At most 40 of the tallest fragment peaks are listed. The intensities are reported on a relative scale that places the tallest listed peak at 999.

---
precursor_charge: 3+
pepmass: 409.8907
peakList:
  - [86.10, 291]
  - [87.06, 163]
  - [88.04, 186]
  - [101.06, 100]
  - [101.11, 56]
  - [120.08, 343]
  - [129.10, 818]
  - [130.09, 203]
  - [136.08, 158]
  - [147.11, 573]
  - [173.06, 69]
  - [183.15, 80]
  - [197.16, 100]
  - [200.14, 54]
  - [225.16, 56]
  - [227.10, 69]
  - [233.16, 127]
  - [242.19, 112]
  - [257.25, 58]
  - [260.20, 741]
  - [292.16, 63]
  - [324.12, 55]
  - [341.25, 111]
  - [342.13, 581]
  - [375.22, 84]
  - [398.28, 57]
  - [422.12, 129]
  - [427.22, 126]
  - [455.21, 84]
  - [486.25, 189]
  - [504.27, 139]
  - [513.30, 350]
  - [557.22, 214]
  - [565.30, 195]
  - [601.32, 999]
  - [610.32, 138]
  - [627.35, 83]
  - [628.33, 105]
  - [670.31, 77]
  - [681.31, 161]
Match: KIVGDNPEDIK (very high, 99%)
PTMs: none
Calculated monoisotopic mass: 1226.6507 Da
Share of listed intensity explained: 76%
Order taken from the database: K1-I2
Peak assignments: y1 147.11, y2 260.20, y3 375.22, y4 504.27, y5 601.32, b2 242.19, b3 341.25, b4 398.28, b5 513.30, b6 627.35, y1-H2O 129.10, y1-NH3 130.09, y4-H2O 486.25, y5-H2O^2+ 292.16, b2-NH3 225.16, b6-NH3 610.32, a1 101.11, internal GD 173.06, internal PE 227.10, internal PED-H2O 324.12, internal PED 342.13, internal PEDI 455.21, L/I immonium 86.10, N immonium 87.06, D immonium 88.04

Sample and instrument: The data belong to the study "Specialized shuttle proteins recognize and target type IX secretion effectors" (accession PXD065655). Organism of origin: Flavobacterium johnsoniae. Experimental condition: strain: CJ1827 (streptomycin-resistant derivative of ATCC 17061); material: cell lysate; medium: Casitone Yeast Extract (CYE); extract: anti-GFP co-immunoprecipitation after DSSO cross-linking. Peptides were produced with trypsin as the protease. MS used: Q Exactive Plus. Charge deconvolution was applied to those fragments whose charge was readable.